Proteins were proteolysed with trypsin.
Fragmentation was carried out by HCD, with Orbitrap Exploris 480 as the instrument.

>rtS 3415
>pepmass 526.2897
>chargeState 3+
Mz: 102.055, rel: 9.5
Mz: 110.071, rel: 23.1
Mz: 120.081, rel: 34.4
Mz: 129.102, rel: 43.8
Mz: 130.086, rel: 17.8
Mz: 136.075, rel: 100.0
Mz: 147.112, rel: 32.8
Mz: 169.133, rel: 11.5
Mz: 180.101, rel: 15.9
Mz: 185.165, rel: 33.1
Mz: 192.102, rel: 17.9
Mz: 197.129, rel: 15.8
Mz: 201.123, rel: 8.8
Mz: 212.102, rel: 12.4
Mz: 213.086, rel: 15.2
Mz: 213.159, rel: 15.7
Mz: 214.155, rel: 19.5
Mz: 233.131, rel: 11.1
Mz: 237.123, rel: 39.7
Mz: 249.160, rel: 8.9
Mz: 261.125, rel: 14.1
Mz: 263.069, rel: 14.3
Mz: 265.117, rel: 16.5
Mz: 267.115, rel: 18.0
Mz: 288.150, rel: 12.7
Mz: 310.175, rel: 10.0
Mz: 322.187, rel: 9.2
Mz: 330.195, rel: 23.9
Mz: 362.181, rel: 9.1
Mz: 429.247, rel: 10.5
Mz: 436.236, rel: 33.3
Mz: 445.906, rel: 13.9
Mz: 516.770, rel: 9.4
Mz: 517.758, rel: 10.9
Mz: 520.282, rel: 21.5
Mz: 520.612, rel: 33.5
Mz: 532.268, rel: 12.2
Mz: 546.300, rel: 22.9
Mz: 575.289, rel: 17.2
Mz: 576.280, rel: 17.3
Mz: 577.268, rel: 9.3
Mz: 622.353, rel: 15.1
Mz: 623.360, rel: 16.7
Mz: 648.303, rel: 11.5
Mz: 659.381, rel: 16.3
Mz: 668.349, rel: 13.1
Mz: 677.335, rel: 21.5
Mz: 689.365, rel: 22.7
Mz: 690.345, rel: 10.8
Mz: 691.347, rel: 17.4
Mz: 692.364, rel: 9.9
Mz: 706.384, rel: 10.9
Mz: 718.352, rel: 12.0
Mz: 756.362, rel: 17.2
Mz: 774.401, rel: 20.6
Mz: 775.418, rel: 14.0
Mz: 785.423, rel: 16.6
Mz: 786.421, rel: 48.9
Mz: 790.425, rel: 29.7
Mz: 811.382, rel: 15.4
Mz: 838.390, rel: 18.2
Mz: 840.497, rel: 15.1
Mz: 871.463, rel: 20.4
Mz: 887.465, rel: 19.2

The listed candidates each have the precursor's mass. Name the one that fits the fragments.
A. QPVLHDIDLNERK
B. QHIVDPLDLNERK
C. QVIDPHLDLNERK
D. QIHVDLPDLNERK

Option: D; peptide: QIHVDLPDLNERK.

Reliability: 90%
Peak assignments:
147.11	y1
546.30	y4
659.38	y5
330.20	y5²⁺
774.40	y6
871.46	y7
436.24	y7²⁺
668.35	y11²⁺
445.91	y11³⁺
706.38	b6
129.10	y1-H2O
130.09	y1-NH3
362.18	b3-NH3
575.29	b5-H2O
576.28	b5-NH3
288.15	b5-H2O²⁺
689.37	b6-NH3
785.42	b7-H2O
786.42	b7-NH3
214.16	a2
520.28	parent-H2O³⁺
520.61	parent-NH3³⁺
102.06	E immonium
110.07	H immonium